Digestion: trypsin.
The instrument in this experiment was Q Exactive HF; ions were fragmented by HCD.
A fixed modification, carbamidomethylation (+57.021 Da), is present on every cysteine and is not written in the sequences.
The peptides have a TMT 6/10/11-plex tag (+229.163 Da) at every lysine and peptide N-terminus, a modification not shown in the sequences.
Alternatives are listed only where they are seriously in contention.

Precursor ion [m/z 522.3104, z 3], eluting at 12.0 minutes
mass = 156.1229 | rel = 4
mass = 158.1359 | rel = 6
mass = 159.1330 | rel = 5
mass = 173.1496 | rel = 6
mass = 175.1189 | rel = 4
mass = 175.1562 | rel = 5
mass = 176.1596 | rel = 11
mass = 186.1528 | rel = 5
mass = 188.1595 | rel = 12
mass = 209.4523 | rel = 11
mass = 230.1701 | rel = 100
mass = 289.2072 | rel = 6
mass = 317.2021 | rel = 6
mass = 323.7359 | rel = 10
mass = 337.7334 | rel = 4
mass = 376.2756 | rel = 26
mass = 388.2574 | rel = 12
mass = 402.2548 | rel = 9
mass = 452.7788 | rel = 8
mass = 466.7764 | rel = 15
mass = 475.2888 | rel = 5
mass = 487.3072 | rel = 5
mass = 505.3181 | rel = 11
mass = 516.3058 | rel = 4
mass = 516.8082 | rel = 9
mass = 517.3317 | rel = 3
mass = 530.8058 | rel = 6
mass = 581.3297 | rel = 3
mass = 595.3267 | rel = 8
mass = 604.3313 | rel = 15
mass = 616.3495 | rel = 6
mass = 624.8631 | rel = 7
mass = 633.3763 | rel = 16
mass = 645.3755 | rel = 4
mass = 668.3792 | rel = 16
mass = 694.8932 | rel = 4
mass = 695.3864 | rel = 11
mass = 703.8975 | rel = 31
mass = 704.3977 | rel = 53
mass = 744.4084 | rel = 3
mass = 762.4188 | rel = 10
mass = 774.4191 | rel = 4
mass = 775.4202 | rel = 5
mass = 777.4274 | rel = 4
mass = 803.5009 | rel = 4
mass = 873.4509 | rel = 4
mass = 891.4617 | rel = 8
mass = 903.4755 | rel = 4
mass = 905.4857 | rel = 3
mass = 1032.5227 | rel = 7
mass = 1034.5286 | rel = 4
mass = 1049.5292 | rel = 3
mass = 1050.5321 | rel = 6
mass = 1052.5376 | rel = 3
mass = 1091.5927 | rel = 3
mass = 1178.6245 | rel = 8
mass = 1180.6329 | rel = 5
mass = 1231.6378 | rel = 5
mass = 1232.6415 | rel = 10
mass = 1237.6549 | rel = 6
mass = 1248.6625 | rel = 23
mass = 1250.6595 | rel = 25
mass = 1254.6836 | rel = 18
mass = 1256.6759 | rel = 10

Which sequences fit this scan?
SKEEQEK
Certainty: 99%

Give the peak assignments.
230.1701: cleaved tag
289.2072: a1
317.2021: b1
337.7334: b2^2
376.2756: y1
402.2548: b3^2
466.7764: b4^2
487.3072: y2-H2O
505.3181: y2
516.3058: precursor-H2O^3
530.8058: b5^2
595.3267: b6^2
616.3495: y3-NH3
624.8631: y6^2
633.3763: y3
744.4084: y4-H2O
762.4188: y4
803.5009: b3
873.4509: y5-H2O
891.4617: y5

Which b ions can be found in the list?
b1, b2, b3, b4, b5 and b6.